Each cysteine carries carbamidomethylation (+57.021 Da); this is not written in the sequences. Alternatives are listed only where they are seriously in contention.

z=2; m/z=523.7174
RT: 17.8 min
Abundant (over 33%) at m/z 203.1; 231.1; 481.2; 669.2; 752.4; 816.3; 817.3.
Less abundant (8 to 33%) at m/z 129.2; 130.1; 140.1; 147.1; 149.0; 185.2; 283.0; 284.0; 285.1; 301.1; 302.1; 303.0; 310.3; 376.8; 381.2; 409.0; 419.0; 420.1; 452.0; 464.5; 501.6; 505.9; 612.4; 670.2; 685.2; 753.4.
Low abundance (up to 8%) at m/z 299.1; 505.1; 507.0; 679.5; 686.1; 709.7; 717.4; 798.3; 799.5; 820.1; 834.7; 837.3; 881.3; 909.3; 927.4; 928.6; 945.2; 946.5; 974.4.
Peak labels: 147.1 y(1); 203.1 a(2); 231.1 b(2); 310.3 y(2); 409.0 y(7)++; 481.2 y(4); 612.4 y(5); 669.2 y(6); 670.2 y(6) 13C; 798.3 y(7)-H2O; 816.3 y(7); 817.3 y(7) 13C; 927.4 y(8)-H2O; 928.6 y(8)-H2O 13C; 945.2 y(8)
Proposed peptide: TEM[Oxidation]GMGNYK
Probability: 85%
Alternatives: TEMGM[Oxidation]GNYK 15%
Positional isomers that this scan does not fully resolve.
Modified residues: oxidation on M3; Chemical formula: C42H67N11O16S2; Theoretical neutral mass: 1045.4209 Da; Share of listed intensity explained: 53%; Bonds covered: 7 of 8; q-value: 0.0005

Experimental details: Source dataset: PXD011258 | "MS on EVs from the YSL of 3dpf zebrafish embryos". Taxon: Danio rerio. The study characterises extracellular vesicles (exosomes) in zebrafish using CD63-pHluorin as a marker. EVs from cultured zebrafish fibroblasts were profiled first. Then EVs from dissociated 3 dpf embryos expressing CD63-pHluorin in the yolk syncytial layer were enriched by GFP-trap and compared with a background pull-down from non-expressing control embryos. Sample conditions: material: extracellular vesicles. Peptides were produced with trypsin as the protease. The peptide ions were fragmented by HCD; the mass spectrometer was LTQ Orbitrap. Expect fragment mass errors of up to 0.5 m/z.